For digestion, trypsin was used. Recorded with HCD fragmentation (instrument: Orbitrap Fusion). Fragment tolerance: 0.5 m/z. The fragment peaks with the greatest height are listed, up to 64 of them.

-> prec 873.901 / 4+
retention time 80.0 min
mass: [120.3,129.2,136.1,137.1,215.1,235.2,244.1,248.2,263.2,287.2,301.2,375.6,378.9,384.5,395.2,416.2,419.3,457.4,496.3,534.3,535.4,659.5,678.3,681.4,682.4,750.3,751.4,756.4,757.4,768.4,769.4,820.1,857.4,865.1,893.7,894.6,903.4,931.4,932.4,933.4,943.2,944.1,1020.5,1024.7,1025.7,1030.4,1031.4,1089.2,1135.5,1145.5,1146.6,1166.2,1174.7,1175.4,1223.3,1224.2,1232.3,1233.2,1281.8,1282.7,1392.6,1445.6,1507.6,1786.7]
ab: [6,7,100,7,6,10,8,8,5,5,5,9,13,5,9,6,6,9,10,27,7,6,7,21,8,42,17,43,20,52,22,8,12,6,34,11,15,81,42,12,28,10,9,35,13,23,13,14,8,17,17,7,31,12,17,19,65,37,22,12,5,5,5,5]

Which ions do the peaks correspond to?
[(136.1, "immonium Y"), (248.2, "y2"), (378.9, "y6++"), (395.2, "y3"), (419.3, "b3"), (457.4, "b7-H2O++"), (496.3, "y4"), (534.3, "b4"), (535.4, "b4 iso1"), (659.5, "y5"), (681.4, "b5"), (682.4, "b5 iso1"), (750.3, "b6-H2O"), (756.4, "y6"), (757.4, "y6 iso1"), (768.4, "b6"), (769.4, "b6 iso1"), (820.1, "y13++"), (857.4, "y7"), (893.7, "y14++"), (931.4, "b7"), (932.4, "b7 iso1"), (943.2, "y15++"), (1020.5, "y8"), (1024.7, "y16++"), (1030.4, "b8"), (1031.4, "b8 iso1"), (1089.2, "y17++"), (1135.5, "y9"), (1145.5, "b9"), (1174.7, "y19++"), (1232.3, "y20++"), (1281.8, "y21++"), (1392.6, "y11"), (1445.6, "b12"), (1507.6, "y12")]

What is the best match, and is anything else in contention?
  RYVDFSYVDGNEYVFMDKEDYTPYTFTK | 0.90

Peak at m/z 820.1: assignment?
The m/z 820.1 peak is y13++, meaning the last 13 residues (MDKEDYTPYTFTK), charge 2+.